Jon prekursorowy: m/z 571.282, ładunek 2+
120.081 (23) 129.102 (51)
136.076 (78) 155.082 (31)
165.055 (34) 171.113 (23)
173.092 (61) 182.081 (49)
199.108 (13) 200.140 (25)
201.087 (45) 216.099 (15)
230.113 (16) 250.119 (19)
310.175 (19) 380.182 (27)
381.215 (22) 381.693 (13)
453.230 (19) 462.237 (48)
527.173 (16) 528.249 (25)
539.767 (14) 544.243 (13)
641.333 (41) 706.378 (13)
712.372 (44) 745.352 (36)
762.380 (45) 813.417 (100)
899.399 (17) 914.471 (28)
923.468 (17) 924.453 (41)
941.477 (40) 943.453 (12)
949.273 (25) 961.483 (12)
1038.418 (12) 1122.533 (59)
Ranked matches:
- AEQTALM[Oxidation]AKY: 0.99
Intensity explained: 55%
Organism: Homo sapiens
Observed mass: 1140.549 Da
Matched peaks: y7 (813.417) | immonium Y (136.076) | a2 (173.092) | y1 (182.081) | y8-H2O^2+ (462.237) | b2 (201.087) | y6 (712.372) | y8-NH3 (924.453) | y5 (641.333) | y8 (941.477) | int AK (200.140) | y4 (528.249) | y3 (381.215) | y2 (310.175) | y8-H2O (923.468) | int QT (230.113) | b9-NH3 (943.453)

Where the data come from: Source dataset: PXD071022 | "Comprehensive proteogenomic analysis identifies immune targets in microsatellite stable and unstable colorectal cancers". Material from Homo sapiens was analysed. Sample conditions: material: primary tumor tissue (sigmoid colon); clinical group: colon adenocarcinoma; extract: HLA class I peptides (W6/32 immunoprecipitation). A protease was not used on the sample before the peptides were measured. Acquired on Orbitrap Ascend.